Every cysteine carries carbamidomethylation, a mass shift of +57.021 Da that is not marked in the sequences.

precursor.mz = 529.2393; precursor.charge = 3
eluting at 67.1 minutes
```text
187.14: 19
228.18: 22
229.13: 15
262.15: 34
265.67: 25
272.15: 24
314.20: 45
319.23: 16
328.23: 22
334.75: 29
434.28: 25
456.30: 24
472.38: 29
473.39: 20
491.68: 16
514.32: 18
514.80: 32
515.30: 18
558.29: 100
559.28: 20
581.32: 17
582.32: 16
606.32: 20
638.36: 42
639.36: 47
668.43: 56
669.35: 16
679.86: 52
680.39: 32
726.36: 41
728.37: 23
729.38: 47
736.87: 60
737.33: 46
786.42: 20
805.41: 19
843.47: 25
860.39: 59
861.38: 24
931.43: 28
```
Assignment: [Carbamyl]-RDGWPAMCIHGDK [more likely than not, 75%]
Peaks accounted for: 558.29 (b4), 860.39 (y7), 729.38 (y6), 726.36 (b6), 262.15 (y2), 514.80 (y9++), 931.43 (y8), 861.38 (y7 isotope), 456.30 (y4), 328.23 (b5++), 559.28 (b4 isotope), 319.23 (y3)

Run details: Source organism: Homo sapiens. Proteolytic enzyme: trypsin. Fragment spectra were generated by HCD and measured on Orbitrap Fusion Lumos. Fragment tolerance: 0.5 m/z.